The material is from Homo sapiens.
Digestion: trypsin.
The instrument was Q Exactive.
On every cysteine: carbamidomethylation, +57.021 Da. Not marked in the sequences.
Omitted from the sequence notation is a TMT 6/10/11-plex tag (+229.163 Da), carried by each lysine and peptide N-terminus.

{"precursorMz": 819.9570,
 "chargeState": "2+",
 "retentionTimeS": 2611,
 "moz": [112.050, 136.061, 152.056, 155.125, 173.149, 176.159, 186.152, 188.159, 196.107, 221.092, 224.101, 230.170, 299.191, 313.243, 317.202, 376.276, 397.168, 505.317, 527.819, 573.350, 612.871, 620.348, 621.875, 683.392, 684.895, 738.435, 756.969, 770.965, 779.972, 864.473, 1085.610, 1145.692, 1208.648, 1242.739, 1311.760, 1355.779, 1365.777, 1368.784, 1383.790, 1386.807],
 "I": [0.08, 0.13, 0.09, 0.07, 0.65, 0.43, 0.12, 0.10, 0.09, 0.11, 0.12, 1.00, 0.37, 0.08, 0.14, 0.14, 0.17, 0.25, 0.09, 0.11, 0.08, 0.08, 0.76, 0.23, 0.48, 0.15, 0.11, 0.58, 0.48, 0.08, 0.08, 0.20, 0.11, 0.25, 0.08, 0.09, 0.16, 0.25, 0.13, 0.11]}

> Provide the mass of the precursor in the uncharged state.
From (m/z − 1.00728) × 2 we get 1637.899 Da.

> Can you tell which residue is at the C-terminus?
Lysine, written K.

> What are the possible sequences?
* S(+79.97)PPKADEK | 0.99

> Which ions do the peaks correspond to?
whole tag (230.170); y1 (376.276); b1 (397.168); y2 (505.317); y6++ (573.350); y7-H2O++ (612.871); y3 (620.348); y7++ (621.875); int PPKAD (738.435); precursor-H3PO4++ (770.965); y6 (1145.692); y7 (1242.739)

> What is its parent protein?
Peptidyl-prolyl cis-trans isomerase G (PPIG, Q13427), residues 290 to 297.